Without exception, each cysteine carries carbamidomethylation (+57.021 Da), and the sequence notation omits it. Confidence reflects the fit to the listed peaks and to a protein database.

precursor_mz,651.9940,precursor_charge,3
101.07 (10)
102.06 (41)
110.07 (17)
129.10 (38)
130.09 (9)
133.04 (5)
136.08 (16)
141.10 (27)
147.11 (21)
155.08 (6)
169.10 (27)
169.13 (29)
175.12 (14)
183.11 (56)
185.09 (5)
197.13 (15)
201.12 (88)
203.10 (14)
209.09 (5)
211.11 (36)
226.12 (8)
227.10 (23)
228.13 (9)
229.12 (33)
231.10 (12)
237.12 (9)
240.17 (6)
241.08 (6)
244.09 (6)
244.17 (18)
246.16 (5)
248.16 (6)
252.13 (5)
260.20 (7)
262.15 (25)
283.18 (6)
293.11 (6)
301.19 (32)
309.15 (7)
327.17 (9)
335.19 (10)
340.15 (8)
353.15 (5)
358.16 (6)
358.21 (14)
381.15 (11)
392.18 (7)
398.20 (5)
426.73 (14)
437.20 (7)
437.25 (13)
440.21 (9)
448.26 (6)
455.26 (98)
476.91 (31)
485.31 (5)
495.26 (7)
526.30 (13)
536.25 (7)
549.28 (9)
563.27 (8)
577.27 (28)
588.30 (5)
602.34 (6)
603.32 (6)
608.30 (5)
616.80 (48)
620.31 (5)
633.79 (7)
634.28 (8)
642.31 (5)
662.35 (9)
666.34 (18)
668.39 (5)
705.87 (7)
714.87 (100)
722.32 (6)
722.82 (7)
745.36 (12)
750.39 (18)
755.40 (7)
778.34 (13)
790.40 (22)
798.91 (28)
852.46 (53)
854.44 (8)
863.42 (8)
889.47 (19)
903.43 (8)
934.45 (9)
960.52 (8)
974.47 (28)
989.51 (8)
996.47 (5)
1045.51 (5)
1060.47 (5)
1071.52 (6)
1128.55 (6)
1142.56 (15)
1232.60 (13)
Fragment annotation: 147.11 = y1, 301.19 = y3, 358.21 = y4, 455.26 = y5, 228.13 = y5^2, 526.30 = y6, 755.40 = y9, 852.46 = y10, 426.73 = y10^2, 989.51 = y11, 495.26 = y11^2, 588.30 = y13^2, 1232.60 = y14, 616.80 = y14^2, 666.34 = y15^2, 714.87 = y16^2, 750.39 = y17^2, 798.91 = y18^2, 229.12 = b2, 358.16 = b3, 129.10 = y1-18, 130.09 = y1-17, 283.18 = y3-18, 211.11 = b2-18, 340.15 = b3-18, 437.20 = b4-18, 102.06 = a1, 201.12 = a2, 141.10 = int. PA-28, 155.08 = int. PG, 169.10 = int. PA, 169.13 = int. PV-28, 185.09 = int. PS, 197.13 = int. PV, 209.09 = int. EP-18, 226.12 = int. APG, 227.10 = int. EP, 244.09 = int. GGE, 252.13 = int. PGP, 309.15 = int. PGPG, 327.17 = int. PSAA, 381.15 = int. GGEH, 398.20 = int. PSAAA, 440.21 = int. PVGGE, 577.27 = int. PVGGEH, 110.07 = imm(H)
Match: EVEPAPVGGEHPSAAAPGPGK
Est. probability: 99%
Theoretical neutral mass: 1952.9592 Da
Matched intensity: 64%
Backbone bonds with an ion: 15 of 20
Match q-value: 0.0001
Source protein: Pseudouridylate synthase RPUSD2 (RPUSD2, Q8IZ73)
Residues whose order the peaks leave open: E1-V2, G9-E10, S13-A15, P19-G20
Probably co-isolated: VGSTAVQVTSAER (2+), giving 175.12 = y1, 563.27 = y5, 662.35 = y6, 790.40 = y7, 889.47 = y8

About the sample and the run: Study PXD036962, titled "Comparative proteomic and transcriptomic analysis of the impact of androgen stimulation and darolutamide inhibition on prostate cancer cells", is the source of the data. The sample material stems from Homo sapiens. Conditions of this sample: strain: VCaP; material: prostate cancer cell line. Enzyme used for proteolysis: trypsin. The mass spectrometer used was Q Exactive Plus, with HCD as the fragmentation method.